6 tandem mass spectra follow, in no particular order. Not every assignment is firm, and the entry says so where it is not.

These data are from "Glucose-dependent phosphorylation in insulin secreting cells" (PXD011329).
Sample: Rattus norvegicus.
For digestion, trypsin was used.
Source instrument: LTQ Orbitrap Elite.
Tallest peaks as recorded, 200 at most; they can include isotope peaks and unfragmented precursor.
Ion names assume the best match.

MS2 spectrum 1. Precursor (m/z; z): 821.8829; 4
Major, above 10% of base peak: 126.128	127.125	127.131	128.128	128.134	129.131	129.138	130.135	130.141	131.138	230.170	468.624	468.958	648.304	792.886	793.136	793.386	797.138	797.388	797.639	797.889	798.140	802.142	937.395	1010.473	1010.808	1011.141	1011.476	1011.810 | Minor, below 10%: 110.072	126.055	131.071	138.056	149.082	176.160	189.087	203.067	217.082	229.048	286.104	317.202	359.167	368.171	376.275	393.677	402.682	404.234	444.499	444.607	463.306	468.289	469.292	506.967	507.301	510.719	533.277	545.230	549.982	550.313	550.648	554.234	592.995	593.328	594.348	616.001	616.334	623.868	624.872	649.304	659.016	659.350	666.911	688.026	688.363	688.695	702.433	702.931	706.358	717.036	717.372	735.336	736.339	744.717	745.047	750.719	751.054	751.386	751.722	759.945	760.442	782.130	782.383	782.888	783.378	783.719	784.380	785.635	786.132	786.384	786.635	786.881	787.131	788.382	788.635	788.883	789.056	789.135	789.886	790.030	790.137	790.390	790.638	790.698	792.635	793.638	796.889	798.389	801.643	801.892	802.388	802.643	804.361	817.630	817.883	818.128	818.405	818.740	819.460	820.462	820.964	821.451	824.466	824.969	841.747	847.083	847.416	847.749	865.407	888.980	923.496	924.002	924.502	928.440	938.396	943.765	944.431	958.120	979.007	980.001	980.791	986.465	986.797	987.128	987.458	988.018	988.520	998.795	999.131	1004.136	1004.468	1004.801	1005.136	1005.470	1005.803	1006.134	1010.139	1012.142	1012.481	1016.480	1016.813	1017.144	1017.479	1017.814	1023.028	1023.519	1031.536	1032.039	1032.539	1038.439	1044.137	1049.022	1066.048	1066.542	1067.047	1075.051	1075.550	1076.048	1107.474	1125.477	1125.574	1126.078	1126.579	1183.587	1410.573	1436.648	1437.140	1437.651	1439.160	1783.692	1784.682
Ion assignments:
- reporter ion, 126.128
- reporter ion, 127.125
- reporter ion, 127.131
- reporter ion, 128.128
- reporter ion, 128.134
- reporter ion, 129.131
- reporter ion, 129.138
- reporter ion, 130.135
- reporter ion, 130.141
- reporter ion, 131.138
- whole tag, 230.170
- b(1), 317.202
- y(1), 376.275
- b(2), 404.234
- y(2), 463.306
- y(8)^3, 468.624
- y(8)^3 iso1, 468.958
- y(8)^3 iso2, 469.292
- y(9)^3, 506.967
- y(9)^3 iso1, 507.301
- b(3), 533.277
- y(10)^3, 549.982
- y(10)^3 iso1, 550.313
- y(10)^3 iso2, 550.648
- y(11)^3, 592.995
- y(11)^3 iso1, 593.328
- y(3), 594.348
- b(4), 648.304
- b(4) iso1, 649.304
- y(7)^2, 666.911
- y(8)^2, 702.433
- y(8)^2 iso1, 702.931
- b(5), 735.336
- b(5) iso1, 736.339
- y(9)^2, 759.945
- y(9)^2 iso1, 760.442
- precursor-H3PO4^4, 797.388
- precursor-H3PO4^4 iso1, 797.639
- precursor-H3PO4^4 iso2, 797.889
- precursor-H3PO4^4 iso3, 798.140
- b(6)-H2O, 804.361
- precursor-NH3^4, 817.630
- precursor-NH3^4 iso1, 817.883
- precursor-NH3^4 iso2, 818.128
- y(5), 819.460
- y(5) iso1, 820.462
- y(10)^2, 824.466
- y(10)^2 iso1, 824.969
- y(11)^2, 888.980
- y(12)-H3PO4^2, 923.496
- y(12)-H3PO4^2 iso1, 924.002
- y(12)-H3PO4^2 iso2, 924.502
- b(7), 937.395
- b(7) iso1, 938.396
- y(13)-H3PO4^2, 988.018
- y(13)-H3PO4^2 iso1, 988.520
- y(14)-H3PO4^2, 1031.536
- y(14)-H3PO4^2 iso1, 1032.039
- y(14)-H3PO4^2 iso2, 1032.539
- b(8), 1038.439
- y(15)-H3PO4^2, 1075.051
- y(15)-H3PO4^2 iso1, 1075.550
- y(15)-H3PO4^2 iso2, 1076.048
- b(9)-H2O, 1107.474
- b(9), 1125.477
- y(16)-H3PO4^2, 1125.574
- y(16)-H3PO4^2 iso1, 1126.078
- y(16)-H3PO4^2 iso2, 1126.579
- b(12)-H3PO4, 1410.573
- b(15)-H3PO4, 1783.692
- b(15)-H3PO4 iso1, 1784.682
Best hit: (+229.16)-SSEDSSDTSSES(+79.97)EEDAK(+229.16)RPQMSK(+229.16) (near certain)
Calculated mass: 3283.5008 Da
Matched intensity: 58%
Bonds covered: 17 of 22

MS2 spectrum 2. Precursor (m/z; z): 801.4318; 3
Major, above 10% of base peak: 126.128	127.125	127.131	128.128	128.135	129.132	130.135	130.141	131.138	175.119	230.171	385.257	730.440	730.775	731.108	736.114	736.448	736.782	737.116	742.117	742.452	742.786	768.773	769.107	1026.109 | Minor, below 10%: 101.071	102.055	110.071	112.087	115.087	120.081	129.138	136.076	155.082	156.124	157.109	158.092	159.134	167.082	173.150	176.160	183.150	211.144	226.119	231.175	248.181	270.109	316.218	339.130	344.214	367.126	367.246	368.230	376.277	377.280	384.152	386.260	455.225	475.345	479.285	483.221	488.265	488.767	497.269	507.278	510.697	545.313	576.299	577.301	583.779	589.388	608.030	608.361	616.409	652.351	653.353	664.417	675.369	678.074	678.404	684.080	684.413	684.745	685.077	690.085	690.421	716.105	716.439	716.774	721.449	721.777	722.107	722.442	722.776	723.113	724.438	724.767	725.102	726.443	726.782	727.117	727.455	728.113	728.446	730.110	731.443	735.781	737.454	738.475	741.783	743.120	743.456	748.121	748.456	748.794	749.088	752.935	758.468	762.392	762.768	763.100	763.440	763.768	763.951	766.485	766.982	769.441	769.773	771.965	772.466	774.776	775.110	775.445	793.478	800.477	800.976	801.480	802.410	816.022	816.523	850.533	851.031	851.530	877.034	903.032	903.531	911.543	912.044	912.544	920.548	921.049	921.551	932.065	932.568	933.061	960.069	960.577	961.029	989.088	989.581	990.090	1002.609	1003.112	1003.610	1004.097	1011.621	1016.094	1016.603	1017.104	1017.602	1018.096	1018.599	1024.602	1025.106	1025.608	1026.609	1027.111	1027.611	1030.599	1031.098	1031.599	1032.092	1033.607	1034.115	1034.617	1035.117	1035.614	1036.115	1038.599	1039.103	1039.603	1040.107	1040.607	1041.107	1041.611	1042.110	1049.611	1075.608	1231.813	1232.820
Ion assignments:
- imm R-NH3, 112.087
- reporter ion, 126.128
- reporter ion, 127.125
- reporter ion, 127.131
- reporter ion, 128.128
- reporter ion, 128.135
- reporter ion, 129.132
- reporter ion, 129.138
- reporter ion, 130.135
- reporter ion, 130.141
- reporter ion, 131.138
- imm Y, 136.076
- y(1)-H2O, 157.109
- y(1)-NH3, 158.092
- y(1), 175.119
- whole tag, 230.171
- whole tag iso1, 231.175
- a(1), 316.218
- b(1), 344.214
- y(3)-H2O, 367.246
- y(3)-NH3, 368.230
- y(3), 385.257
- y(3) iso1, 386.260
- a(2), 479.285
- b(7)-H3PO4^2, 488.265
- b(7)-H3PO4^2 iso1, 488.767
- b(2), 507.278
- b(3)-H3PO4, 576.299
- b(3)-H3PO4 iso1, 577.301
- y(9)-H3PO4^2, 616.409
- y(6)-H3PO4, 664.417
- b(4)-H3PO4, 675.369
- y(6), 762.392
- y(12)-H3PO4^2, 766.485
- y(12)-H3PO4^2 iso1, 766.982
- precursor-H3PO4^3, 768.773
- precursor-H3PO4^3 iso1, 769.107
- precursor-H3PO4^3 iso2, 769.441
- precursor-H3PO4^3 iso3, 769.773
- b(10)-H3PO4^2, 771.965
- b(10)-H3PO4^2 iso1, 772.466
- y(13)-H3PO4^2, 816.022
- y(13)-H3PO4^2 iso1, 816.523
- b(12)-H3PO4^2, 877.034
- y(9)-H3PO4, 1231.813
- y(9)-H3PO4 iso1, 1232.820
Best hit: (+229.16)-NYS(+79.97)VGSRPLK(+229.16)PLS(+79.97)PLR (near certain)
Calculated mass: 2401.2690 Da
Matched intensity: 27%
Bonds covered: 5 of 15
Protein's organism: Rattus norvegicus

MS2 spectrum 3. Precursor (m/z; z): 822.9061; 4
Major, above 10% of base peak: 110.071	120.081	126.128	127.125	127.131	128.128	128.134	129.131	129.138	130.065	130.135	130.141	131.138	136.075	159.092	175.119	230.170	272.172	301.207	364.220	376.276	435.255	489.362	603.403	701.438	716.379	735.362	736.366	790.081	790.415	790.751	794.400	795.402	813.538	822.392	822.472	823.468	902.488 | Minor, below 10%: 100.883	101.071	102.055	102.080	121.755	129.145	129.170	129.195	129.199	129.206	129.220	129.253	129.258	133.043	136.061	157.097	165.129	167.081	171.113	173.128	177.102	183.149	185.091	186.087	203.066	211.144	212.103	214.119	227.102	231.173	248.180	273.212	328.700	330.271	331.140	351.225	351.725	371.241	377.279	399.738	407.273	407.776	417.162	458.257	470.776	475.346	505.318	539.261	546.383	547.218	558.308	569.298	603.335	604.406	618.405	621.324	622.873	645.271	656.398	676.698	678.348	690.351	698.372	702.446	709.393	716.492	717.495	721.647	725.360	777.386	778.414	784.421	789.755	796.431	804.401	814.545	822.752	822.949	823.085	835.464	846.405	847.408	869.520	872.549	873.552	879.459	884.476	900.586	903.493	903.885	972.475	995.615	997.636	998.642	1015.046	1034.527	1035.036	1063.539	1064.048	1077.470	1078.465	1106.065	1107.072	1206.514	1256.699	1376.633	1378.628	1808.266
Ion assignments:
- imm Q, 101.071
- imm F, 120.081
- reporter ion, 126.128
- reporter ion, 127.125
- reporter ion, 127.131
- reporter ion, 128.128
- reporter ion, 128.134
- reporter ion, 129.131
- reporter ion, 129.138
- reporter ion, 129.145
- reporter ion, 130.135
- reporter ion, 130.141
- reporter ion, 131.138
- whole tag, 230.170
- whole tag iso1, 231.173
- y(1), 376.276
- y(1) iso1, 377.279
- y(6)^2, 407.273
- y(6)^2 iso1, 407.776
- y(2), 489.362
- y(3), 546.383
- y(4), 603.403
- y(4) iso1, 604.406
- b(4), 690.351
- y(5), 716.492
- y(5) iso1, 717.495
- b(5), 777.386
- y(6), 813.538
- y(6) iso1, 814.545
- b(6)-H3PO4, 846.405
- b(6)-H3PO4 iso1, 847.408
- y(7), 900.586
- y(8), 997.636
- y(8) iso1, 998.642
- y(11), 1256.699
Best hit: (+229.16)-MQSNSS(+79.97)PSISPNTSFASDGSPSPLGGLK(+229.16) (likely); alternatively (+229.16)-MQSNSSPSIS(+79.97)PNTSFASDGSPSPLGGLK(+229.16) (long shot)

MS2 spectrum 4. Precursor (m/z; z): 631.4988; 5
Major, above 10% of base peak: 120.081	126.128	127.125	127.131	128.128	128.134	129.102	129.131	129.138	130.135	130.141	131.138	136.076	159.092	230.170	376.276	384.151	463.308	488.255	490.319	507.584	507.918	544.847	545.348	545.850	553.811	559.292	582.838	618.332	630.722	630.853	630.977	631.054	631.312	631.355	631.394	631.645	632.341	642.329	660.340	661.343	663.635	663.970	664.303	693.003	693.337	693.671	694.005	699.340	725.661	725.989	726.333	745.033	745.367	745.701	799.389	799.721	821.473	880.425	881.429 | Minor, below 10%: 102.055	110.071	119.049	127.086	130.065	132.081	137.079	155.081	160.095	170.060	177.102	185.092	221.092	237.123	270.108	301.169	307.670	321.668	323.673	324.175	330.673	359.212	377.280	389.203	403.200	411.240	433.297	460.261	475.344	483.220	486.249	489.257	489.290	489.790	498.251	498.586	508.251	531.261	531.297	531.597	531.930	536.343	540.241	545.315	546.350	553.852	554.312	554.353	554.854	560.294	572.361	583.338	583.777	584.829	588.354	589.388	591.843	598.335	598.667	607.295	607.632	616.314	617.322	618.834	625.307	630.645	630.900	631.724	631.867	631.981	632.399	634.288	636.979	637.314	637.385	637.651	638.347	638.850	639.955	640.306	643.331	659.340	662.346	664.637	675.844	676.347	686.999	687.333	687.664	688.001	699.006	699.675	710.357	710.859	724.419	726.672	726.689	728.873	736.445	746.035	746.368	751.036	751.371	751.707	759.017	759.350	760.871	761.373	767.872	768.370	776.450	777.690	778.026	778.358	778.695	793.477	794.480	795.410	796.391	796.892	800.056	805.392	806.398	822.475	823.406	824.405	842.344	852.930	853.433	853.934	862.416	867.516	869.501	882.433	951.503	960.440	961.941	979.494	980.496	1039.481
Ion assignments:
- imm E, 102.055
- imm F, 120.081
- reporter ion, 126.128
- reporter ion, 127.125
- reporter ion, 127.131
- reporter ion, 128.128
- reporter ion, 128.134
- reporter ion, 129.131
- reporter ion, 129.138
- reporter ion, 130.135
- reporter ion, 130.141
- reporter ion, 131.138
- imm Y, 136.076
- imm Y iso1, 137.079
- imm W, 159.092
- imm W iso1, 160.095
- internal PS, 185.092
- internal YG, 221.092
- whole tag, 230.170
- b(1), 359.212
- y(1), 376.276
- y(1) iso1, 377.280
- y(6)^2, 411.240
- y(2), 433.297
- a(2), 460.261
- b(2), 488.255
- b(2) iso1, 489.257
- y(7)^2, 489.290
- y(7)^2 iso1, 489.790
- y(3), 490.319
- a(3), 531.297
- y(8)^2, 553.811
- y(8)^2 iso1, 554.312
- b(3), 559.292
- b(3) iso1, 560.294
- y(9)^2, 618.332
- y(9)^2 iso1, 618.834
- a(4), 632.341
- y(4), 637.385
- y(14)^3, 639.955
- b(4)-H2O, 642.329
- b(4)-H2O iso1, 643.331
- b(4), 660.340
- b(4) iso1, 661.343
- b(4) iso2, 662.346
- y(15)^3, 663.635
- y(15)^3 iso1, 663.970
- y(15)^3 iso2, 664.303
- y(15)^3 iso3, 664.637
- y(10)^2, 675.844
- y(10)^2 iso1, 676.347
- y(11)-H3PO4^2, 710.357
- y(11)-H3PO4^2 iso1, 710.859
- y(5), 724.419
- y(16)^3, 725.661
- y(16)^3 iso1, 725.989
- y(12)-H3PO4^2, 767.872
- y(12)-H3PO4^2 iso1, 768.370
- y(18)^3, 777.690
- y(18)^3 iso1, 778.026
- y(18)^3 iso2, 778.358
- y(18)^3 iso3, 778.695
- a(5), 795.410
- b(5)-H2O, 805.392
- b(5)-H2O iso1, 806.398
- y(6), 821.473
- y(6) iso1, 822.475
- b(5), 823.406
- b(5) iso1, 824.405
- b(6)-H2O, 862.416
- b(6), 880.425
- b(6) iso1, 881.429
- b(6) iso2, 882.433
- a(7), 951.503
- b(7), 979.494
- b(7) iso1, 980.496
Best hit: (+229.16)-EEATYGVWAERDS(+79.97)DEERPSFGGK(+229.16) (near certain)
Calculated mass: 3152.4494 Da
Matched intensity: 48%
Bonds covered: 19 of 22
Protein's organism: Rattus norvegicus

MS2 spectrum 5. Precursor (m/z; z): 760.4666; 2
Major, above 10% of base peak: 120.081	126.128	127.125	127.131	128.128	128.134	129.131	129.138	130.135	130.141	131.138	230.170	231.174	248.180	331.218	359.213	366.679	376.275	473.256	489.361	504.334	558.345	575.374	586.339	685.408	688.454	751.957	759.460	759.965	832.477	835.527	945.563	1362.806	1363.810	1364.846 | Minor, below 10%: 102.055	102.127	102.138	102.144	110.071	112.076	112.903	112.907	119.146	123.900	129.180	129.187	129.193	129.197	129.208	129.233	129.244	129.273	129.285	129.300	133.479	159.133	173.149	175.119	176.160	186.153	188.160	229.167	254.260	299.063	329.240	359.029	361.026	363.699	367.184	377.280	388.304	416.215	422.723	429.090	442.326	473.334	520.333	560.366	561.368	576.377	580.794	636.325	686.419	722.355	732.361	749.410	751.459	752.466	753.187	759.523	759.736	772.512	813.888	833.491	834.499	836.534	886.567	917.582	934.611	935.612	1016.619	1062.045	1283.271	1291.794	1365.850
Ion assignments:
- imm E, 102.055
- imm F, 120.081
- reporter ion, 126.128
- reporter ion, 127.125
- reporter ion, 127.131
- reporter ion, 128.128
- reporter ion, 128.134
- reporter ion, 129.131
- reporter ion, 129.138
- reporter ion, 130.135
- reporter ion, 130.141
- reporter ion, 131.138
- whole tag, 230.170
- whole tag iso1, 231.174
- a(1), 331.218
- b(1), 359.213
- y(1), 376.275
- y(1) iso1, 377.280
- b(2), 473.256
- y(2), 504.334
- a(3), 558.345
- y(3), 575.374
- y(3) iso1, 576.377
- b(3), 586.339
- b(4), 685.408
- y(4), 688.454
- precursor-H2O^2, 751.459
- precursor-NH3^2, 751.957
- b(5), 832.477
- y(5), 835.527
- y(5) iso1, 836.534
- b(6), 945.563
Best hit: (+229.16)-ENLVFLAQK(+229.16) (near certain)
Calculated mass: 1518.9176 Da
Matched intensity: 72%
Bonds covered: 8 of 8

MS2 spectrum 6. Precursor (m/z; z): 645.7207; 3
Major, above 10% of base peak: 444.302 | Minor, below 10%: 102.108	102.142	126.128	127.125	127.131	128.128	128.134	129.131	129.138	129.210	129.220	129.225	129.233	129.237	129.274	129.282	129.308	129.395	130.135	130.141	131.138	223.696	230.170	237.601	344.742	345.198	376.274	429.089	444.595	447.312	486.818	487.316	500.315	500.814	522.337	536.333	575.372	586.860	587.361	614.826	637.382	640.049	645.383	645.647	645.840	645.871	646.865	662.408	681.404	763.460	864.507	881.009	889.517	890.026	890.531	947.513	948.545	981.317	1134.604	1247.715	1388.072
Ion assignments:
- reporter ion, 126.128
- reporter ion, 127.125
- reporter ion, 127.131
- reporter ion, 128.128
- reporter ion, 128.134
- reporter ion, 129.131
- reporter ion, 129.138
- reporter ion, 130.135
- reporter ion, 130.141
- reporter ion, 131.138
- whole tag, 230.170
- b(2)^2, 344.742
- y(1), 376.274
- y(2), 447.312
- b(5)^2, 500.814
- b(6)^2, 536.333
- y(3), 575.372
- b(7)^2, 586.860
- b(7)^2 iso1, 587.361
- b(8)^2, 637.382
- precursor-NH3^3, 640.049
- y(4), 662.408
- y(5), 763.460
- y(6), 864.507
Best hit: (+229.16)-K(+229.16)TPSQATTSQAK(+229.16) (near certain)
Calculated mass: 1934.1405 Da
Matched intensity: 38%
Bonds covered: 8 of 11
Protein's organism: Rattus norvegicus